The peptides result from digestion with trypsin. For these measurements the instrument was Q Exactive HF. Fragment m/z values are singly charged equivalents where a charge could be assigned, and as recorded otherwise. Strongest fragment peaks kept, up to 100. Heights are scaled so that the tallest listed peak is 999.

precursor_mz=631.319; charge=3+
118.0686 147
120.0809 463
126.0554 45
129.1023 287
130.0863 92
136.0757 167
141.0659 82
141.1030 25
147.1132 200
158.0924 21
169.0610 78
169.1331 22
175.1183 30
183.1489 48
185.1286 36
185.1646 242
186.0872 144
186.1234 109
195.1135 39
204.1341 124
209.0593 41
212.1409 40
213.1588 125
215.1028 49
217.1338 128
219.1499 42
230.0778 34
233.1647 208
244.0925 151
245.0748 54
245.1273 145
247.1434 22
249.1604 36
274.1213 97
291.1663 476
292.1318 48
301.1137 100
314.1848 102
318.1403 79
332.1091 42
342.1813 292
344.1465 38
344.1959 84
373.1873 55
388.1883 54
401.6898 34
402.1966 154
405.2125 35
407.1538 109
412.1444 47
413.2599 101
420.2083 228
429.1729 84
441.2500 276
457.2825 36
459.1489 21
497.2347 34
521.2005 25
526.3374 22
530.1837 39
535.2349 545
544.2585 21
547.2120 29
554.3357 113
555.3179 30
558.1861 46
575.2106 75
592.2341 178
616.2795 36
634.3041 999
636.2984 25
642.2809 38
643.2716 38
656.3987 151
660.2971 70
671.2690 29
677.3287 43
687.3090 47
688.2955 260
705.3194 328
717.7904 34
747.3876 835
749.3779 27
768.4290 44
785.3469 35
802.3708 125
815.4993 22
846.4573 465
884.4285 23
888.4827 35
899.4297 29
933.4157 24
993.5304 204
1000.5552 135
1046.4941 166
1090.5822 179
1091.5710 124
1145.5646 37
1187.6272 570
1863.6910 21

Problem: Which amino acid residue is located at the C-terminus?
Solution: Residue: lysine (K).

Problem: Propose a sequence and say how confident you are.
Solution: ANDQYLPPFVIVDESGK
Confidence: 99%

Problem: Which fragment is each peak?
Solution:
imm F	120.0809
y1-H2O	129.1023
y1-NH3	130.0863
imm Y	136.0757
y1	147.1132
a2	158.0924
b2-NH3	169.0610
internal VI-CO	185.1646
b2	186.0872
y2-H2O	186.1234
internal PP	195.1135
y2	204.1341
internal VI	213.1588
internal VD	215.1028
internal PF-CO	217.1338
internal FV-CO	219.1499
internal ND	230.0778
internal DQ	244.0925
internal DE	245.0748
internal PF	245.1273
internal FV	247.1434
y3	291.1663
internal QY	292.1318
b3	301.1137
internal DES	332.1091
internal PPF	342.1813
internal VDE	344.1465
internal PFV	344.1959
y4-H2O	402.1966
internal QYL	405.2125
internal DQY	407.1538
b4-NH3	412.1444
y4	420.2083
b4	429.1729
internal PPFV	441.2500
internal PFVI	457.2825
internal NDQY	521.2005
y5	535.2349
internal PPFVI	554.3357
b5-NH3	575.2106
b5	592.2341
y6	634.3041
a6	677.3287
b6-H2O	687.3090
b6-NH3	688.2955
b6	705.3194
y7	747.3876
b7-NH3	785.3469
b7	802.3708
y8	846.4573
b8	899.4297
y9	993.5304
b9	1046.4941
y10	1090.5822
b10	1145.5646
y11	1187.6272